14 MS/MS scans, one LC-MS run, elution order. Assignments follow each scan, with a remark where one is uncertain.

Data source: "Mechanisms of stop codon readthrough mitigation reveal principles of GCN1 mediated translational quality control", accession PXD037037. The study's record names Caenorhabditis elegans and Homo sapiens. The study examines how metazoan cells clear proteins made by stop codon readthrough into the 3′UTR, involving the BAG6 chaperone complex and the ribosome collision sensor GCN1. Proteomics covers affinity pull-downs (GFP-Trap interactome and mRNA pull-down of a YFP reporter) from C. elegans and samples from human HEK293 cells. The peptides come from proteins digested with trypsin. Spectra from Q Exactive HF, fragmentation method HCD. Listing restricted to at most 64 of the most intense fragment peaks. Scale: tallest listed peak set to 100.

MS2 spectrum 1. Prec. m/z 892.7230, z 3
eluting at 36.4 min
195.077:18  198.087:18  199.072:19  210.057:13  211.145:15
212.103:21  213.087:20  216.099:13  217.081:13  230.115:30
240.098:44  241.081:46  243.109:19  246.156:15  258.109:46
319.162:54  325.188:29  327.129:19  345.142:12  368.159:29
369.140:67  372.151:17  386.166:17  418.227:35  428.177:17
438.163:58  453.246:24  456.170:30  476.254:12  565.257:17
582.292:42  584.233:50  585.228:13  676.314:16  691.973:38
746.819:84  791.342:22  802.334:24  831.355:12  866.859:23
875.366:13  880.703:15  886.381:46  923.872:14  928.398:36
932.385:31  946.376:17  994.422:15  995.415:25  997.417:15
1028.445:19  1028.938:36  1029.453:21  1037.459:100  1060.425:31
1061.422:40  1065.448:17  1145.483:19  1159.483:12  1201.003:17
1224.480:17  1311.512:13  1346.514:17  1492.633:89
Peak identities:
ion	m/z
y3 +GDK	319.162
y4 +V	418.227
y6 +EE	676.314
y7 +D	791.342
y8 +H	928.398
y9 +H	1065.448
y13	1492.633
y13^2+	746.819
y15^2+ +QE	875.366
y16^2+ +N	932.385
y18^2+ +PL	1037.459
y20^2+ +SE	1145.483
b2 +QE	258.109
b3 +Q	386.166
y14-H2O^2+	802.334
y15-NH3^2+	866.859
y16-NH3^2+	923.872
y18-H2O^2+	1028.445
y18-NH3^2+	1028.938
y21-NH3^2+	1201.003
b2-H2O	240.098
b2-NH3	241.081
b3-H2O	368.159
b3-NH3	369.140
b4-NH3	456.170
b5-H2O	584.233
a2	230.115
precursor-H2O^3+	886.381
internal QS-H2O	198.087
internal SE-H2O	199.072
internal PL	211.145
internal QS	216.099
internal SE	217.081
internal NQ	243.109
internal PLN	325.188
internal EQS-H2O	327.129
internal EQS	345.142
internal NQE	372.151
internal EPSN	428.177
internal PLNQ	453.246
ID: QEQSEPLNQEPSNEHHDEEVGDK via the M+1 peak
Confidence: 0.99
Not ruled out: none in contention
Formula: C108H163N33O47
Neutral mass: 2675.147 Da (M+1 peak)

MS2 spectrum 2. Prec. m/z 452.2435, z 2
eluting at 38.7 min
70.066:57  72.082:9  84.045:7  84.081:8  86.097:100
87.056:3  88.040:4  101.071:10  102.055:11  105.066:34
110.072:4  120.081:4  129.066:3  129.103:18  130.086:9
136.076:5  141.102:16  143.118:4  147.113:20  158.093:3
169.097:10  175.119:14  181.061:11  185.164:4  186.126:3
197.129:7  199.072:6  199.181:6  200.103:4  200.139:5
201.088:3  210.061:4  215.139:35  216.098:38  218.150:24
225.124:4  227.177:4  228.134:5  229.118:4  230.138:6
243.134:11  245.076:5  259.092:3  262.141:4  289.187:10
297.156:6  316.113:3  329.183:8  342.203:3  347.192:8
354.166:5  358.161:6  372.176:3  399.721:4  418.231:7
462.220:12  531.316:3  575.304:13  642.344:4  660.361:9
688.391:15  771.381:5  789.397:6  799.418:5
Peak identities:
ion	m/z
y1 +K	147.113
y2 +A	218.150
y3 +A	289.187
y4 +E	418.231
y5 +I	531.316
y6 +E	660.361
y7 +E	789.397
b2 +LE	243.134
b3 +E	372.176
y1-H2O	129.103
y1-NH3	130.086
y2-H2O	200.139
y6-H2O	642.344
y7-H2O	771.381
b2-H2O	225.124
b3-H2O	354.166
a2	215.139
imm(E-H2O)	84.045
imm(K-NH3)	84.081
imm(L/I)	86.097
imm(E)	102.055
ID: LEEIEAAK via the M+1 peak
Confidence: 0.90
Not ruled out: none in contention
Formula: C39H67N9O15
Neutral mass: 902.472 Da (M+1 peak)

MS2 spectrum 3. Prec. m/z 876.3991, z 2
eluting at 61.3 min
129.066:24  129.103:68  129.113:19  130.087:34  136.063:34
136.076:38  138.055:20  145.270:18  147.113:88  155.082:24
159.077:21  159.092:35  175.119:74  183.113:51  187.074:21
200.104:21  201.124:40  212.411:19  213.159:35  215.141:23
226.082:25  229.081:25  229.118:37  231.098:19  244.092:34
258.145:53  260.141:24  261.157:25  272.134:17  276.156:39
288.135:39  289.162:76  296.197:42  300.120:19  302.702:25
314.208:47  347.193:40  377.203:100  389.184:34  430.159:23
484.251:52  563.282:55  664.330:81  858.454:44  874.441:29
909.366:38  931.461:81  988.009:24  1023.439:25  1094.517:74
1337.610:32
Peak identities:
ion	m/z
y1 +K	147.113
y2 +E	276.156
y3 +A	347.193
y4 +H	484.251
y7 +YNL	874.441
y8 +G	931.461
y9 +Y	1094.517
y11 +NE	1337.610
b2 +LN(deam)	229.118
y1-H2O	129.103
y1-NH3	130.087
a2	201.124
a3	258.145
internal GENE	430.159
imm(Y)	136.076
ID: LN(deam)GENEYGYNLHAEK
Confidence: 0.90
Not ruled out: none in contention
Formula: C76H110N20O28
Precursor mass error: +2.2 ppm
Neutral mass: 1750.784 Da

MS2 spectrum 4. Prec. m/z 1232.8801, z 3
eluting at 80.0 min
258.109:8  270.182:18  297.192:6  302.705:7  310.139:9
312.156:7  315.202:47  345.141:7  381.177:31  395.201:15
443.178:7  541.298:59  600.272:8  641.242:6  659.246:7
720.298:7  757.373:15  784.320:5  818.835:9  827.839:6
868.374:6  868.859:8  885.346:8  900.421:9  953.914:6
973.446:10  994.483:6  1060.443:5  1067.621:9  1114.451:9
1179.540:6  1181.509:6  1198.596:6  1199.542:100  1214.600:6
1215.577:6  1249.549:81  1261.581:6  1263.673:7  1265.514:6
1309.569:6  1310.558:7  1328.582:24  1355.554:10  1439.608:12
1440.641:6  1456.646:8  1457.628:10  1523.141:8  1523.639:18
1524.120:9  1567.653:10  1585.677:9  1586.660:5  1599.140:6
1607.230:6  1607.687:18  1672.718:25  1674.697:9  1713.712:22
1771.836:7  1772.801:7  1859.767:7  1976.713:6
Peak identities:
ion	m/z
y3 +PAK	315.202
y5 +PE	541.298
y7 +SE	757.373
y9 +SE	973.446
y11 +PE	1199.542
y11^2+	600.272
y12 +E	1328.582
y13 +Q	1456.646
y14 +E	1585.677
y15 +S	1672.718
y27^2+	1523.639
y29^2+ +PA	1607.687
y31^2+ +PD	1713.712
b3 +VAV	270.182
y3-H2O	297.192
y13-NH3	1439.608
b18-H2O^2+	953.914
internal EQ	258.109
internal PDP	310.139
internal VPD	312.156
internal SEQ	345.141
internal PDPA	381.177
internal EPES	443.178
ID: VAVPDPAPESKDEEN(deam)EESVSEQEPESESEPEPAK via the M+1 peak
Confidence: 0.90
Not ruled out: none in contention
Formula: C153H235N37O69
Neutral mass: 3695.618 Da (M+1 peak)

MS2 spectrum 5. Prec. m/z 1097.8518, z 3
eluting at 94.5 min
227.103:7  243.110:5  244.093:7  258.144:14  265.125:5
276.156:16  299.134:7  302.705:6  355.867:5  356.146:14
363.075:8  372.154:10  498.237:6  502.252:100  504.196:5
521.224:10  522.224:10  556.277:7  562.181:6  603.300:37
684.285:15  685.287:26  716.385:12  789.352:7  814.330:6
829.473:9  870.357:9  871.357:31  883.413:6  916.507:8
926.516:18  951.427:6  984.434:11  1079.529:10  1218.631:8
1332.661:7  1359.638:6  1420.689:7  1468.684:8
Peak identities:
ion	m/z
y2 +EK	276.156
y4 +PE	502.252
y5 +T	603.300
y6 +L	716.385
y7 +L	829.473
y8 +S	916.507
y11 +SSQ	1218.631
y12 +N	1332.661
b5	556.277
b13	1468.684
y2-H2O	258.144
y25-NH3^2+	1359.638
internal PE	227.103
internal QN	243.110
internal NE	244.093
internal PEE	356.146
internal QNE	372.154
ID: AIQNEMVGHM(ox)NLNTSSQSNSSQSLLTPEEK via the M+1 peak
Confidence: 0.45
Not ruled out: AIQNEM(ox)VGHMNLNTSSQSNSSQSLLTPEEK via the M+1 peak, probability 0.35
Neutral mass: 3290.534 Da (M+1 peak)

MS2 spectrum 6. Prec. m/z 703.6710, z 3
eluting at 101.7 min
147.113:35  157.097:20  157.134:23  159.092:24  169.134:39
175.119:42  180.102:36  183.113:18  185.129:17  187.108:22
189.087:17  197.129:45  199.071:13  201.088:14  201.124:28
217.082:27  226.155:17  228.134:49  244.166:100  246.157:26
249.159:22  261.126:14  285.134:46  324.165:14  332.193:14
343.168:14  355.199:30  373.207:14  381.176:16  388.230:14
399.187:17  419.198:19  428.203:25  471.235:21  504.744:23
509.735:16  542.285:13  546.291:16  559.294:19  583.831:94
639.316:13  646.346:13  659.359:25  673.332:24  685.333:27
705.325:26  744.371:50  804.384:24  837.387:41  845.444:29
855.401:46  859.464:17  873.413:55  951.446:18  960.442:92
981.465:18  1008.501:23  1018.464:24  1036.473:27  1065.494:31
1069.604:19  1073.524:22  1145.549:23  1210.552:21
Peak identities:
ion	m/z
y1 +K	147.113
y2 +P	244.166
y3 +E	373.207
y3^2+	187.108
y4 +W	559.294
y5 +N	673.332
y6 +A	744.371
y8 +SE	960.442
y9 +L	1073.524
y16^2+	981.465
b2 +FH	285.134
b3 +K(cm)	471.235
b5 +VD	685.333
b5^2+	343.168
b7 +ST	873.413
b8 +Y	1036.473
y2-H2O	226.155
y3-H2O	355.199
b7-H2O	855.401
b7-H2O^2+	428.203
b8-H2O	1018.464
b8-H2O^2+	509.735
internal LS-H2O	183.113
internal ST	189.087
internal SE-H2O	199.071
internal EA	201.088
internal LS	201.124
internal SE	217.082
internal HK(cm)	324.165
imm(W)	159.092
ID: FHK(cm)VDSTYLSEANWEPK
Confidence: 0.75
Not ruled out: none in contention
Neutral mass: 2107.991 Da

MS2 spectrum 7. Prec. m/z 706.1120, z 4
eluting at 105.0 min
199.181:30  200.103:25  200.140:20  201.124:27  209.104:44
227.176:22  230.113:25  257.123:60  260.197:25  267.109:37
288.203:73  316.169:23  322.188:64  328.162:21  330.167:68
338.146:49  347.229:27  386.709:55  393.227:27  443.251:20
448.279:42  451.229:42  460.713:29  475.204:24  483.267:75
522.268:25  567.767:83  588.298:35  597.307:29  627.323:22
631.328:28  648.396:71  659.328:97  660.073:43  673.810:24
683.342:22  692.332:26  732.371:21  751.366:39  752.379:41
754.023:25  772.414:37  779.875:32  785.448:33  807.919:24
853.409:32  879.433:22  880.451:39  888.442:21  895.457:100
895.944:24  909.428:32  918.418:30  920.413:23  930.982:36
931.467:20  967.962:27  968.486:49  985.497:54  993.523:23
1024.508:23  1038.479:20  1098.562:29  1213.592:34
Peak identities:
ion	m/z
y2 +IK	260.197
y3 +S	347.229
y4 +T	448.279
y6 +SI	648.396
y7 +H	785.448
y7^2+	393.227
y13^2+	751.366
y14^2+ +G	779.875
y15^2+ +F	853.409
y17^2+ +TQ	967.962
y18^2+ +L	1024.508
y18^3+	683.342
b3 +IAH	322.188
b4 +E	451.229
b5 +A	522.268
b6 +H	659.328
b6^2+	330.167
b7 +I	772.414
b7^2+	386.709
b8^2+ +L	443.251
b11^2+ +TQF	631.328
internal AHE	338.146
internal HEAH	475.204
ID: IAHEAHILTQFGHDETSFHSITSIK via the M+2 peak
Confidence: 0.99
Not ruled out: none in contention
Formula: C126H191N35O39
Neutral mass: 2820.419 Da (M+2 peak)

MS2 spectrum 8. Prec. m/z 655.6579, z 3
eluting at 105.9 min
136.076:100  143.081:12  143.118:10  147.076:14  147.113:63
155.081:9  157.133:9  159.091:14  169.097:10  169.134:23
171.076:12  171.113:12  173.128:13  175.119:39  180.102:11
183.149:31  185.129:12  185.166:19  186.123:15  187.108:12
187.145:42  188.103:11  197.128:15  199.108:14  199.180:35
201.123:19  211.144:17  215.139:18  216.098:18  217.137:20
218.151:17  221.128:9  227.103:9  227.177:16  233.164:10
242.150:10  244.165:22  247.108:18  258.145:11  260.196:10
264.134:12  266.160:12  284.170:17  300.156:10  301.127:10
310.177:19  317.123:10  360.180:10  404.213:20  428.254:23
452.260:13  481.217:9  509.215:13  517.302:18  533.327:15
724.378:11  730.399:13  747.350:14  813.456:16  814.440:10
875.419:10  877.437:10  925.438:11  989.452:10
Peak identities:
ion	m/z
y1 +K	147.113
y2 +A	218.151
y4 +GE	404.213
y5 +I	517.302
y7 +NV	730.399
y8 +M(ox)	877.437
b2 +YH(ox)	317.123
b6	747.350
b7 +Q	875.419
b8 +N	989.452
y2-NH3	201.123
internal IGE	300.156
imm(Y)	136.076
ID: YH(ox)LGPYQNVM(ox)NVIGEAK
Confidence: 0.35
Not ruled out: YHLGP(ox)YQNVM(ox)NVIGEAK, probability 0.35
Neutral mass: 1963.952 Da

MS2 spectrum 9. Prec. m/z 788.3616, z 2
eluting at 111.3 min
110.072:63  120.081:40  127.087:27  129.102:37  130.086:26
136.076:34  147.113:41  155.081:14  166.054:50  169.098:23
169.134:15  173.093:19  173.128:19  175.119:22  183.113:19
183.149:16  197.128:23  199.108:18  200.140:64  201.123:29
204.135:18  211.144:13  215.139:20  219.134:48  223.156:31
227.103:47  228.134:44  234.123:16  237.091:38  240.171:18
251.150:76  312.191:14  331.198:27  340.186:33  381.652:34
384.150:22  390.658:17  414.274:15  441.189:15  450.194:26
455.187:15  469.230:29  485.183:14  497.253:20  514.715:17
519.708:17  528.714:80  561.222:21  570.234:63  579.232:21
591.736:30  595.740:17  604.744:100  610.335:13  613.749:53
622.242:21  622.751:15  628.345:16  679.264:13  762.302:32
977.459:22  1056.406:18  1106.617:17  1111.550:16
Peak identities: none made
ID: unknown
Neutral mass: 1574.709 Da

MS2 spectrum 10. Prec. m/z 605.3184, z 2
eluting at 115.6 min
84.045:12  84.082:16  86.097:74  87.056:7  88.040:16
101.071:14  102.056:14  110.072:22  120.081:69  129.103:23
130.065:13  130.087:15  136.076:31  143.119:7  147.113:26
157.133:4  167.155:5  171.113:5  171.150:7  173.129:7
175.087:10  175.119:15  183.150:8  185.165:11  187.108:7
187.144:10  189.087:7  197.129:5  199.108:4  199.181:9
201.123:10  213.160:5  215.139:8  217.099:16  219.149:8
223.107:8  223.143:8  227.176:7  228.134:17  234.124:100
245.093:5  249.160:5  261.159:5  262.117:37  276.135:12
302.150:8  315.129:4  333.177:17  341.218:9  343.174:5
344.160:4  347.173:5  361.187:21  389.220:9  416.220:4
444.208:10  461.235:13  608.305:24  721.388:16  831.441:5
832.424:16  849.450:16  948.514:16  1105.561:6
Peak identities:
ion	m/z
y1 +K	147.113
y3 +AD	333.177
y4 +Q	461.235
y5 +F	608.305
y6 +I	721.388
y7 +Q	849.450
y8 +V	948.514
b2 +NF	262.117
b3 +V	361.187
y1-H2O	129.103
y1-NH3	130.087
y4-NH3	444.208
y7-H2O	831.441
y7-NH3	832.424
y7-H2O^2+	416.220
b2-NH3	245.093
b3-H2O	343.174
b3-NH3	344.160
a1	87.056
a2	234.124
internal VQ	228.134
internal IF	261.159
internal FQ	276.135
internal QAD	315.129
internal VQI	341.218
internal FQA	347.173
internal QIF	389.220
imm(Q-NH3)	84.045
imm(K-NH3)	84.082
imm(L/I)	86.097
imm(D)	88.040
imm(Q)	101.071
imm(F)	120.081
ID: NFVQIFQADK
Confidence: 0.99
Not ruled out: none in contention
Formula: C56H84N14O16
Precursor mass error: +2.7 ppm
Neutral mass: 1208.622 Da

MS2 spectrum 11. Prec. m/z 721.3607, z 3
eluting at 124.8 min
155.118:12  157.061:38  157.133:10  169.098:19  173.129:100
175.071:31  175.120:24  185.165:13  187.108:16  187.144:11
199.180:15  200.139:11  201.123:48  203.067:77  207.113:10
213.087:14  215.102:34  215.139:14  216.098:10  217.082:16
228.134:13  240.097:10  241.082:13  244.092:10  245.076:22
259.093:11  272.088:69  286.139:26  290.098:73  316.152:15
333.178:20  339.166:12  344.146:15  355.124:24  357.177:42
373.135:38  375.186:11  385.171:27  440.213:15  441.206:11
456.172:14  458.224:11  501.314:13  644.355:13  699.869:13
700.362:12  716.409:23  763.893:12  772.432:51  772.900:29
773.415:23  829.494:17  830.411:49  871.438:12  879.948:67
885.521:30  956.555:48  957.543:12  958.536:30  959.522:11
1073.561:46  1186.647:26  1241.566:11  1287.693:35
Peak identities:
ion	m/z
y3 +GEK	333.178
y6 +NRL	716.409
y7 +I	829.494
y8 +E	958.536
y9 +D	1073.561
y10 +L	1186.647
y11 +T	1287.693
y11^2+	644.355
y13^2+ +EQ	772.900
y14^2+ +D	830.411
y15^2+ +V	879.948
b2 +SD	203.067
b3 +S	290.098
y3-NH3	316.152
y12-NH3^2+	699.869
y13-H2O^2+	763.893
y15-NH3^2+	871.438
b3-H2O	272.088
b4-H2O	385.171
a2	175.071
internal SI-CO	173.129
internal VD-CO	187.108
internal TL-CO	187.144
internal IN-CO	200.139
internal SI	201.123
internal VD	215.102
internal TL	215.139
internal DE-CO	217.082
internal IN	228.134
internal DE	245.076
internal EIN-H2O	339.166
internal VDE	344.146
internal DEQ-H2O	355.124
internal EIN	357.177
internal DEQ	373.135
internal QTLD	458.224
ID: SDSIVDEQTLDEINRLGEK via the M+1 peak
Confidence: 0.99
Not ruled out: none in contention
Formula: C89H149N25O37
Neutral mass: 2161.060 Da (M+1 peak)

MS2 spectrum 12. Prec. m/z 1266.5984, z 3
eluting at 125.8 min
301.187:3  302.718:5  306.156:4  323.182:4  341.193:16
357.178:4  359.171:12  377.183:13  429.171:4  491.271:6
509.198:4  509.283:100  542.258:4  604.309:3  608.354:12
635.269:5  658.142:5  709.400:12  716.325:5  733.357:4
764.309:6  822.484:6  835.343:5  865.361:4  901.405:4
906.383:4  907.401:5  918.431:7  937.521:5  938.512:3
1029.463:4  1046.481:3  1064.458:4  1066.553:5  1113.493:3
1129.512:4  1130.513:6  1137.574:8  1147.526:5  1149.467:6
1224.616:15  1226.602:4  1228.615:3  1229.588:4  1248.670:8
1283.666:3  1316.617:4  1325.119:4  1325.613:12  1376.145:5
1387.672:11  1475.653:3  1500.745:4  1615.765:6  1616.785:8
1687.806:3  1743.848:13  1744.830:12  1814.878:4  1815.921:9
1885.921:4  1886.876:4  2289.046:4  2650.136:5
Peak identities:
ion	m/z
y3 +HGK	341.193
y5 +PA	509.283
y6 +V	608.354
y7 +T	709.400
y8 +I	822.484
y9 +D	937.521
y10 +E	1066.553
y11 +A	1137.574
y12 +S	1224.616
y13 +Y	1387.672
y14 +L	1500.745
y15 +D	1615.765
y17 +GA	1743.848
y18 +A	1814.878
y19 +A	1885.921
y26^2+	1325.119
b3 +FTQ	377.183
b5 +LN	604.309
b6 +E	733.357
b8 +NA	918.431
b9 +Q	1046.481
b10 +T	1147.526
y3-H2O	323.182
y26-NH3^2+	1316.617
b3-H2O	359.171
b6-NH3	716.325
b8-NH3	901.405
b9-NH3	1029.463
b10-H2O	1129.512
b10-NH3	1130.513
b11-H2O	1226.602
internal PAH	306.156
internal LNE	357.178
internal NENA	429.171
internal PTYGSE	635.269
y26^2+ M+1	1325.613
ID: FTQLNENAQTPTYGSEEAAGADLYSAEDITVPAHGK via the M+2 peak
Confidence: 0.99
Not ruled out: none in contention
Formula: C164H247N43O61
Neutral mass: 3796.773 Da (M+2 peak)

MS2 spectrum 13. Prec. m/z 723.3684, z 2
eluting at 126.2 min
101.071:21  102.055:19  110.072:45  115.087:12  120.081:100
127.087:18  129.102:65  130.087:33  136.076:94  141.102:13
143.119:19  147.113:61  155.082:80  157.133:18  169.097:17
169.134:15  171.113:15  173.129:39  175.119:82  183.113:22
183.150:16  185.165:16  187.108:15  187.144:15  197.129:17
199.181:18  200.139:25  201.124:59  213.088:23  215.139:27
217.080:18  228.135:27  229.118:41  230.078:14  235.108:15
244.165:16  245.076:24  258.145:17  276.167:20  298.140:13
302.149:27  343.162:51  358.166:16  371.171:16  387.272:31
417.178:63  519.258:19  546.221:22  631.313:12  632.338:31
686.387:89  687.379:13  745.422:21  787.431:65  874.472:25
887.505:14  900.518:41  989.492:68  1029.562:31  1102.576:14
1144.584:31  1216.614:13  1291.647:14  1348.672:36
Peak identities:
ion	m/z
y1 +R	175.119
y3 +IV	387.272
y6 +PSD	686.387
y7 +T	787.431
y8 +L	900.518
y9 +E	1029.562
y10 +D	1144.584
y11 +F	1291.647
y12 +G	1348.672
b2 +PG	155.082
b3 +F	302.149
b4 +D	417.178
b5 +E	546.221
a2	127.087
imm(E)	102.055
imm(F)	120.081
ID: PGFDELTPSDIVR
Confidence: 0.99
Not ruled out: none in contention
Formula: C64H100N16O22
Precursor mass error: +1.7 ppm
Neutral mass: 1444.722 Da

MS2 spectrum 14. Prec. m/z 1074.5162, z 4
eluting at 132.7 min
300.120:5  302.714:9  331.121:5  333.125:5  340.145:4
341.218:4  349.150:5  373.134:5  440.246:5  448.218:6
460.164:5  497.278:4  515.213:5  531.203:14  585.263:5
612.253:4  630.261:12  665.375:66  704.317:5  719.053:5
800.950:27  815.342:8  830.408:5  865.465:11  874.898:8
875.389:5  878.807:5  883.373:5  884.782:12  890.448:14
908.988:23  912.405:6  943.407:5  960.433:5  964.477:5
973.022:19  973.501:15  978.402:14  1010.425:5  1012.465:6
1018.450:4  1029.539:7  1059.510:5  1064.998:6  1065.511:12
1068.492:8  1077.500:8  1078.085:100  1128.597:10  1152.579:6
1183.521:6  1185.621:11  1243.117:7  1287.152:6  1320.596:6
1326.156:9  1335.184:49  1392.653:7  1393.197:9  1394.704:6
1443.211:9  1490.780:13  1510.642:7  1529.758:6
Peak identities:
ion	m/z
y4	497.278
y6 +PA	665.375
y14^2+	800.950
y15^2+ +E	865.465
y16^2+ +S	908.988
y17^2+ +Q	973.022
y18^2+ +L	1029.539
y19^2+ +P	1078.085
y19^3+	719.053
y20^2+ +T	1128.597
y21^2+ +N	1185.621
y22^2+ +D	1243.117
y24^2+ +PS	1335.184
y24^3+	890.448
y26^2+ +TD	1443.211
b5	531.203
b6 +V	630.261
b8 +GQ	815.342
b9 +Y	978.402
b10 +V	1077.500
b14	1510.642
y17-NH3^2+	964.477
y24-H2O^2+	1326.156
b6-H2O	612.253
internal SDQ	331.121
internal VQL	341.218
internal GQY	349.150
internal DQE	373.134
internal TPLQ	440.246
internal VGQY	448.218
internal SDQE	460.164
ID: ASDQEVGQYVC(cam)TATDPSDNTPLQSEPVQLNIRDPAPPQR via the M+1 peak
Confidence: 0.90
Not ruled out: none in contention
Formula: C180H285N53O67S
Neutral mass: 4294.036 Da (M+1 peak)